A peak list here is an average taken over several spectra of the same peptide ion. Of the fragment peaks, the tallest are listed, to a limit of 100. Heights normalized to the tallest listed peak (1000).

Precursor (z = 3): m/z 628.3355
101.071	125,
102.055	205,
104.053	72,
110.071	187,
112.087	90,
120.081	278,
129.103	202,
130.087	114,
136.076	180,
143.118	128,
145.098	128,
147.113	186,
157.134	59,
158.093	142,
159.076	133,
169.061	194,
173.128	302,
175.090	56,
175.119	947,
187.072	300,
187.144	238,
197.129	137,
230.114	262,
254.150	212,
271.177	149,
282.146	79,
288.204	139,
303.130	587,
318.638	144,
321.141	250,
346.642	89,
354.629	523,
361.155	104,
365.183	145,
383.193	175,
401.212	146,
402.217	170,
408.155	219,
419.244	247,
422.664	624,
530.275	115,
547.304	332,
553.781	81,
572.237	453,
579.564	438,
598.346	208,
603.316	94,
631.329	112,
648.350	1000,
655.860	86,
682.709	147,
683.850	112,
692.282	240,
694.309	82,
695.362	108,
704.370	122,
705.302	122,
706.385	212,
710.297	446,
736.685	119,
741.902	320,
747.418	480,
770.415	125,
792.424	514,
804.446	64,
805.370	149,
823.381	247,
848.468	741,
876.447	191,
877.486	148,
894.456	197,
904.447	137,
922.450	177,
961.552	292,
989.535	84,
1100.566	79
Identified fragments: 175.119 is y1, 288.204 is y2, 419.244 is y3, 547.304 is y4, 648.350 is y5, 747.418 is y6, 848.468 is y7, 961.552 is y8, 655.860 is y11++, 706.385 is y12++, 741.902 is y13++, 792.424 is y14++, 877.486 is y16++, 187.072 is b2, 710.297 is b7, 823.381 is b8, 922.450 is b9, 158.093 is y1-NH3, 271.177 is y2-NH3, 402.217 is y3-NH3, 530.275 is y4-NH3, 631.329 is y5-NH3, 169.061 is b2-H2O, 282.146 is b3-H2O, 383.193 is b4-H2O, 692.282 is b7-H2O, 805.370 is b8-H2O, 904.447 is b9-H2O, 102.055 is a1, 159.076 is a2, 894.456 is a9, 230.114 is TQ internal, 361.155 is TQM internal, 101.071 is imm Q, 104.053 is imm M, 112.087 is imm R-NH3
Candidate sequences:
* EGITATDLVLTVTQMLR + a sodium ion in place of a proton (+21.982 Da) (site open), secure
Protein match: Aconitate hydratase A (acnA, P25516)
Species: Escherichia coli

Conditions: Sample species: Escherichia coli. Method used for fragmentation: HCD.